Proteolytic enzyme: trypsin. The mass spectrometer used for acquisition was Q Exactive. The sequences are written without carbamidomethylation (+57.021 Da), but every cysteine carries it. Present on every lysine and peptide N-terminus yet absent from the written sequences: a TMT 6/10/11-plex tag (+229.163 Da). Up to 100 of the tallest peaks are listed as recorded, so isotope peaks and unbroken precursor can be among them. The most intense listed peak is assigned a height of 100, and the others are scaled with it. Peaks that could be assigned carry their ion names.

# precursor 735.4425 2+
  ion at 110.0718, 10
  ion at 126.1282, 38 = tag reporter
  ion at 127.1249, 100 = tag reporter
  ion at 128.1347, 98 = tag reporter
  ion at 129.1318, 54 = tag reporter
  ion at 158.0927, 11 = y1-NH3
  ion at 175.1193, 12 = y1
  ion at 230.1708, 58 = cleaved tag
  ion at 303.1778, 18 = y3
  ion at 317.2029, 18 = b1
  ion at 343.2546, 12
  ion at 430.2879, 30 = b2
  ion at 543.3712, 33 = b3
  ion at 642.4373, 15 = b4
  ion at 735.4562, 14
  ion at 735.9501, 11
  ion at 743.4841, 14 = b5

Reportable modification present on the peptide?
No modifications to list.

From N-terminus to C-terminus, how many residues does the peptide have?
12 amino acid residues.

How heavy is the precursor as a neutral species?
Result 1468.870 Da; calc: (m/z − 1.00728) × 2.

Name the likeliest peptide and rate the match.
SLLVTPVLDAGR
Assignment confidence: 99%
Runners-up: none close

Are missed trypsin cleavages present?
The peptide contains none.

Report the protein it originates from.
Lysosomal alpha-glucosidase isoform X1 (gaa2, A0A8M3AXU8), residues 781 to 792.

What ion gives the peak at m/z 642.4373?
The ion at m/z 642.4373 is b4, corresponding to the first 4 residues (SLLV), charge 1+.

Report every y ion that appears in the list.
y1 and y3.